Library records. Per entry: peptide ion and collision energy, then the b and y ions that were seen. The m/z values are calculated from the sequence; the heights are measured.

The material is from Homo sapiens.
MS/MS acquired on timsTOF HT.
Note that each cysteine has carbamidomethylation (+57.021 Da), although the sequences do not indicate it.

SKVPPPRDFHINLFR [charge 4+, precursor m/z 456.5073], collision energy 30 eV
* 322.187 752 = y2
* 435.271 663 = y3
* 473.767 442 = y7²⁺
* 549.314 477 = y4
* 609.331 663 = y9²⁺
* 657.857 999 = y10²⁺
* 662.398 504 = y5
* 706.383 769 = y11²⁺
* 754.910 716 = y12²⁺

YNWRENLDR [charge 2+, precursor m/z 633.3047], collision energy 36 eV
* 278.114 389 = b2
* 517.273 544 = y4
* 620.294 344 = b4
* 646.315 999 = y5
* 749.337 511 = b5
* 802.417 533 = y6
* 863.379 710 = b6
* 976.464 488 = b7
* 1091.490 677 = b8

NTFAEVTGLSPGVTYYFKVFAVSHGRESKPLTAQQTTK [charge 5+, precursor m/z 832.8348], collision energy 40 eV
* 216.098 181 = b2
* 248.160 171 = y2
* 349.208 223 = y3
* 363.166 794 = b3
* 434.203 714 = b4
* 477.267 191 = y4
* 494.277 195 = y9²⁺
* 558.325 226 = y10²⁺
* 563.246 999 = b5
* 605.325 348 = y5
* 662.314 174 = b6
* 676.362 209 = y6
* 763.362 418 = b7
* 772.923 216 = y14²⁺
* 777.410 254 = y7
* 820.384 404 = b8
* 841.453 195 = y15²⁺
* 884.969 372 = y16²⁺
* 890.494 195 = y8
* 933.468 136 = b9
* 934.503 247 = y17²⁺
* 970.021 247 = y18²⁺
* 987.547 324 = y9
* 988.494 153 = b18²⁺
* 1020.500 146 = b10
* 1043.556 310 = y19²⁺
* 1093.090 195 = y20²⁺
* 1115.642 275 = y10
* 1157.137 268 = y21²⁺
* 1174.574 143 = b12
* 1196.615 108 = b22²⁺
* 1202.674 146 = y11
* 1230.672 529 = y22²⁺
* 1312.203 341 = y23²⁺
* 1331.717 111 = y12
* 1393.735 150 = y24²⁺
* 1444.259 164 = y25²⁺
* 1493.793 240 = y26²⁺
* 1522.304 205 = y27²⁺
* 1544.839 115 = y14
* 1570.830 265 = y28²⁺
* 1681.898 237 = y15

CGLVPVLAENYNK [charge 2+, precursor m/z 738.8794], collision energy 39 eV
* 218.059 247 = b2
* 331.143 999 = b3
* 424.219 68 = y3
* 430.212 254 = b4
* 527.265 62 = b5
* 538.262 101 = y4
* 626.333 68 = b6
* 667.305 72 = y5
* 738.342 142 = y6
* 739.417 41 = b7
* 810.454 48 = b8
* 851.426 75 = y7
* 950.494 99 = y8
* 1047.547 362 = y9
* 1146.615 100 = y10
* 1259.699 70 = y11
* 1330.646 72 = b12

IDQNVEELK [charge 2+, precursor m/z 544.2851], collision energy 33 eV
* 229.118 49 = b2
* 260.197 89 = y2
* 357.177 142 = b3
* 389.239 263 = y3
* 471.220 65 = b4
* 518.282 436 = y4
* 570.288 80 = b5
* 617.350 430 = y5
* 699.331 77 = b6
* 731.393 231 = y6
* 828.373 26 = b7
* 859.452 45 = y7
* 941.457 48 = b8
* 974.479 999 = y8

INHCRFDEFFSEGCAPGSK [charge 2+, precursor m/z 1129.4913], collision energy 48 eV
* 388.219 999 = y4
* 619.287 478 = y6
* 676.308 452 = y7
* 681.325 512 = b5
* 892.383 359 = y9
* 943.420 734 = b7
* 1072.463 905 = b8

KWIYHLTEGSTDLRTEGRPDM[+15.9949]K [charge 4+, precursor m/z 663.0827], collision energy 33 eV
* 315.182 248 = b2
* 536.285 967 = b8²⁺
* 564.795 512 = b9²⁺
* 609.817 967 = y10²⁺
* 658.835 631 = b11²⁺
* 667.330 927 = y11²⁺
* 728.388 304 = b5
* 761.370 551 = y13²⁺
* 789.881 607 = y14²⁺
* 841.472 352 = b6
* 854.402 999 = y15²⁺
* 904.926 232 = y16²⁺
* 961.468 336 = y17²⁺
* 1029.997 671 = y18²⁺
* 1071.562 360 = b8
* 1111.529 431 = y19²⁺

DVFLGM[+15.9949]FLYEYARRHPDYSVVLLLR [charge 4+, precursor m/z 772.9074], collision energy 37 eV
* 215.103 999 = b2
* 362.171 999 = b3
* 401.287 626 = y3
* 475.255 842 = b4
* 514.371 440 = y4
* 532.277 492 = b5
* 613.440 373 = y5
* 656.375 656 = y11²⁺
* 712.508 306 = y6
* 734.425 432 = y12²⁺
* 799.540 253 = y7
* 889.440 224 = b14²⁺
* 929.526 216 = y15²⁺
* 957.970 358 = b15²⁺
* 962.603 604 = y8
* 1006.496 253 = b16²⁺
* 1077.630 373 = y9
* 1174.683 522 = y10
* 1238.591 239 = b20²⁺
* 1307.684 298 = y21²⁺
* 1311.742 194 = y11

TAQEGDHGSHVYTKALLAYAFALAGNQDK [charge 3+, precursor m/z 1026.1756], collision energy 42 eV
* 390.198 306 = y3
* 430.193 233 = b4
* 504.241 300 = y4
* 510.710 573 = b10²⁺
* 560.244 786 = b11²⁺
* 561.263 400 = y5
* 602.242 493 = b6
* 632.300 999 = y6
* 641.776 513 = b12²⁺
* 739.301 353 = b7
* 745.384 726 = y7
* 756.347 486 = b14²⁺
* 791.866 353 = b15²⁺
* 796.322 413 = b8
* 816.421 613 = y8
* 848.408 639 = b16²⁺
* 897.991 593 = y17²⁺
* 904.950 799 = b17²⁺
* 940.469 460 = b18²⁺
* 963.489 779 = y9
* 979.523 153 = y18²⁺
* 1020.413 220 = b10
* 1022.000 666 = b19²⁺
* 1029.057 360 = y19²⁺
* 1034.526 500 = y10
* 1057.519 326 = b20²⁺
* 1097.586 326 = y20²⁺
* 1119.481 413 = b11
* 1131.053 320 = b21²⁺
* 1141.102 300 = y21²⁺
* 1166.572 466 = b22²⁺
* 1197.590 446 = y11
* 1223.114 360 = b23²⁺
* 1238.143 373 = y23²⁺
* 1258.632 306 = b24²⁺
* 1268.627 206 = y12
* 1282.545 200 = b12
* 1287.143 553 = b25²⁺
* 1324.167 433 = y25²⁺
* 1381.711 420 = y13
* 1388.688 240 = y26²⁺
* 1494.795 246 = y14
* 1565.832 246 = y15

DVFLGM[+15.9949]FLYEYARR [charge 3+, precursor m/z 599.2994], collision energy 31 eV
* 215.103 58 = b2
* 283.164 26 = y4²⁺
* 331.220 49 = y2
* 347.685 73 = y5²⁺
* 362.171 73 = b3
* 402.257 82 = y3
* 429.217 55 = y6²⁺
* 475.255 36 = b4
* 485.759 196 = y7²⁺
* 532.277 41 = b5
* 559.293 260 = y8²⁺
* 565.320 48 = y4
* 632.811 61 = y9²⁺
* 661.322 901 = y10²⁺
* 679.312 32 = b6
* 694.363 23 = y5
* 717.864 754 = y11²⁺
* 791.398 999 = y12²⁺
* 857.426 107 = y6
* 970.510 67 = y7
* 1102.528 38 = b9
* 1117.579 26 = y8
* 1321.636 36 = y10
* 1434.720 34 = y11

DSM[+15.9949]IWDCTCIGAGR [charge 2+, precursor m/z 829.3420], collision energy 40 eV
* 350.102 999 = b3
* 360.199 644 = y4
* 463.186 456 = b4
* 473.283 322 = y5
* 633.314 322 = y6
* 649.265 590 = b5
* 734.361 342 = y7
* 764.292 442 = b6
* 894.392 315 = y8
* 924.323 369 = b7
* 1009.419 288 = y9
* 1025.370 275 = b8
* 1195.498 697 = y10
* 1308.582 208 = y11